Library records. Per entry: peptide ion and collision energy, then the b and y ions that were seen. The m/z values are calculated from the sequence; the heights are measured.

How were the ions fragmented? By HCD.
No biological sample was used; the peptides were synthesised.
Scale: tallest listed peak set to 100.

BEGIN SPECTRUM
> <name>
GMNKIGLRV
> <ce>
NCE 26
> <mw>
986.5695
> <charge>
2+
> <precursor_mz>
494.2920
m/z | RA | ion
----- | ----- | -----
118.086 | 24 | y1
189.069 | 18 | b2
274.187 | 6 | y2
303.112 | 13 | b3
343.240 | 9 | y6++
387.271 | 4 | y3
400.261 | 49 | y7++
431.207 | 12 | b4
435.753 | 11 | b8++
444.293 | 80 | y4
465.781 | 14 | y8++
544.291 | 31 | b5
557.377 | 100 | y5
601.313 | 3 | b6
685.472 | 28 | y6
799.515 | 29 | y7
END SPECTRUM

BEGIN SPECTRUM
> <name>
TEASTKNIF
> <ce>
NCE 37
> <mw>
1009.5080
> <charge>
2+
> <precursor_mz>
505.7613
m/z | RA | ion
----- | ----- | -----
166.086 | 44 | y1
231.098 | 100 | b2
279.170 | 4 | y2
302.135 | 12 | b3
389.167 | 3 | b4
490.214 | 2 | b5
521.308 | 12 | y4
618.309 | 5 | b6
622.356 | 6 | y5
709.388 | 7 | y6
732.352 | 24 | b7
780.425 | 11 | y7
845.436 | 3 | b8
END SPECTRUM

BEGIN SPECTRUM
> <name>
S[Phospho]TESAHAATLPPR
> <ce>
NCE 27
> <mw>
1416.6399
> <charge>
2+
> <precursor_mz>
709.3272
m/z | RA | ion
----- | ----- | -----
175.119 | 6 | y1
272.172 | 4 | y2
369.224 | 100 | y3
431.748 | 30 | y8++
467.267 | 10 | y9++
482.309 | 14 | y4
510.783 | 41 | y10++
575.304 | 12 | y11++
583.356 | 21 | y5
625.828 | 30 | y12++
654.393 | 40 | y6
693.224 | 12 | b6
725.430 | 63 | y7
764.261 | 8 | b7
862.489 | 40 | y8
936.346 | 9 | b9
1020.559 | 17 | y10
1049.430 | 18 | b10
END SPECTRUM

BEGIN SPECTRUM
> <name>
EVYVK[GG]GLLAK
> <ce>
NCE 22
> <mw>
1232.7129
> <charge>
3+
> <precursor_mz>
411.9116
m/z | RA | ion
----- | ----- | -----
147.113 | 10 | y1
166.121 | 1 | y3++
218.150 | 14 | y2
222.663 | 1 | y4++
229.118 | 18 | b2
251.173 | 1 | y5++
331.234 | 27 | y3
372.242 | 100 | y6++
392.182 | 3 | b3
421.777 | 27 | y7++
444.318 | 9 | y4
501.340 | 69 | y5
503.308 | 44 | y8++
552.842 | 1 | y9++
743.477 | 10 | y6
842.546 | 1 | y7
END SPECTRUM

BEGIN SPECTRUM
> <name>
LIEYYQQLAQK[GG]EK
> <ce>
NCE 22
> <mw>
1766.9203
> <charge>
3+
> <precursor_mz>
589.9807
m/z | RA | ion
----- | ----- | -----
147.113 | 4 | y1
227.175 | 22 | b2
276.155 | 2 | y2
356.218 | 4 | b3
415.740 | 2 | y6++
479.769 | 3 | y7++
518.293 | 6 | y3
519.281 | 4 | b4
543.799 | 3 | y8++
625.330 | 11 | y9++
646.352 | 12 | y4
682.345 | 4 | b5
706.862 | 16 | y10++
717.389 | 25 | y5
771.383 | 100 | y11++
810.403 | 4 | b6
827.925 | 14 | y12++
830.473 | 10 | y6
938.462 | 9 | b7
958.532 | 6 | y7
1051.546 | 2 | b8
END SPECTRUM

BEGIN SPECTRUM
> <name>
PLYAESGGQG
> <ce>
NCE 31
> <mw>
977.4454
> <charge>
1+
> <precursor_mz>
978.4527
m/z | RA | ion
----- | ----- | -----
204.098 | 10 | y2
211.144 | 84 | b2
261.119 | 6 | y3
318.141 | 7 | y4
374.207 | 100 | b3
405.173 | 21 | y5
445.245 | 71 | b4
534.215 | 16 | y6
574.287 | 70 | b5
605.253 | 18 | y7
661.319 | 30 | b6
718.341 | 10 | b7
768.316 | 15 | y8
775.362 | 12 | b8
903.421 | 24 | b9
END SPECTRUM